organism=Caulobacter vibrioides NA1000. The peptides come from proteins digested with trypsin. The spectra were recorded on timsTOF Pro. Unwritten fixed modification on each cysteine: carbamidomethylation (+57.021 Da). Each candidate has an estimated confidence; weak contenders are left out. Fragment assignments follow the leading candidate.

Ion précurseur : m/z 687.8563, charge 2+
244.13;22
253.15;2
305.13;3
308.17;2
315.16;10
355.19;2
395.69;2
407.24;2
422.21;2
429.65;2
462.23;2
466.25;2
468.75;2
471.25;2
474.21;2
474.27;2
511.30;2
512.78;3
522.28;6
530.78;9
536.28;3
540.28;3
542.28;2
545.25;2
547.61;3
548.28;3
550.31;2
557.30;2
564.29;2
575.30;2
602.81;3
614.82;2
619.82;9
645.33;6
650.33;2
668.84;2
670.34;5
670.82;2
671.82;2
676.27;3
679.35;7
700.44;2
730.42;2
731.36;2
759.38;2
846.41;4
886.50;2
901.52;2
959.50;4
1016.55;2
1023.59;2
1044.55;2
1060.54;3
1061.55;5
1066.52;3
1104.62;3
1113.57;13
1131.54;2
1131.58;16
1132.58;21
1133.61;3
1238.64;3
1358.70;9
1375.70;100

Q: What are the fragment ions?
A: y2 (244.13), b12 isotope (1132.58), b12 (1131.58), b12-H2O (1113.57), y3 (315.16), b11^2+ (530.78), p-NH3^2+ (679.35), b6 (645.33), b9 (846.41), b10 (959.50), b11 (1060.54), b8 (759.38), b10-H2O^2+ (471.25), b13^2+ (614.82), b12-H2O^2+ (557.30)

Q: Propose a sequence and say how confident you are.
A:
1) KACLTAGGSLTAPQ (99%)

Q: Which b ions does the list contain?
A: b6, b8, b9, b10, b11, b12 and b13.

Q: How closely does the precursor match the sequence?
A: By calculation the m/z is 687.8559, which means an error of +0.5 ppm.

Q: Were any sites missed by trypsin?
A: 1, C-terminal to K1.

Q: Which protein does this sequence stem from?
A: Silver efflux pump (CCNA_03001, A0A0H3CDN1), residues 81 to 94.